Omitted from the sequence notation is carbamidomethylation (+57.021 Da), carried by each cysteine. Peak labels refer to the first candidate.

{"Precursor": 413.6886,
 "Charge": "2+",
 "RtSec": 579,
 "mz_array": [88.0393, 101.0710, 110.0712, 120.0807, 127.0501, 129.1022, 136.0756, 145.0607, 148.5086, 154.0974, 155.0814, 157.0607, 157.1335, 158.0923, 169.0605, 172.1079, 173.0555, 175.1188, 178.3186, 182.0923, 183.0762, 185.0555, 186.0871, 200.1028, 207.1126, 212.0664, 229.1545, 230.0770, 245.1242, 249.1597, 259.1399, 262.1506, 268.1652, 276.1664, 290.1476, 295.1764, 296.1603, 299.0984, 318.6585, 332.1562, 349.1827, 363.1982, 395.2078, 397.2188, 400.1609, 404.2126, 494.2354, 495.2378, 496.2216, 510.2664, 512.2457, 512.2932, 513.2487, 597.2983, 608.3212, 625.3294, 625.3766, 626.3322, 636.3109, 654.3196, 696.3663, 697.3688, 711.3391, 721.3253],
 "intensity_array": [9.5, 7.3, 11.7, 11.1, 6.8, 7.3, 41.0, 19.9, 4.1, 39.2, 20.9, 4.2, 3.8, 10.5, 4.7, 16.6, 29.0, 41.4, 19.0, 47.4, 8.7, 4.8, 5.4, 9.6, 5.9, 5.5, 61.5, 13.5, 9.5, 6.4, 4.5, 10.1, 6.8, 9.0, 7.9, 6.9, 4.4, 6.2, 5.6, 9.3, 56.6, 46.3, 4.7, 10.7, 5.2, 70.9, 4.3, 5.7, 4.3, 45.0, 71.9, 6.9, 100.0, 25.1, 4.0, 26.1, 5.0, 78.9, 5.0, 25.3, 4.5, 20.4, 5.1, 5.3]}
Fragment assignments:
- y1, 175.1188
- y2, 276.1664
- y3, 363.1982
- y4, 510.2664
- y5, 597.2983
- y6, 654.3196
- y7, 711.3391
- b2, 173.0555
- b3, 230.0770
- y1-NH3, 158.0923
- y2-NH3, 259.1399
- y5-H2O^2, 290.1476
- y6-H2O, 636.3109
- y6-H2O^2, 318.6585
- b3-H2O, 212.0664
- b4-H2O, 299.0984
- a1, 88.0393
- a2, 145.0607
- F immonium, 120.0807
Suggested sequence: DGGSFSTR
Estimated probability: 99%
Lower-ranked matches: none close
Modified residues: none
Chemical formula: C33H51N11O14
Mass error: +1.2 ppm
Share of listed intensity explained: 27%
Backbone bonds with an ion: 7 of 7
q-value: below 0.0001
Residues the ladder does not order: none
Looks chimeric with: QAIYSSR, 2+, precursor 412.72. Ions: b2 200.1028, y2 262.1506, y3 349.1827, y4 512.2457, y5 625.3294, y6 696.3663

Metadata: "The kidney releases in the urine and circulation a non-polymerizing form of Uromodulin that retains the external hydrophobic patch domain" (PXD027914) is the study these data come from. Sample conditions: organism: Homo sapiens; method: Orbitrap Fusion Lumos, trypsin digest, EThcD. Enzymatic digestion was performed using trypsin. Spectra were acquired by HCD fragmentation.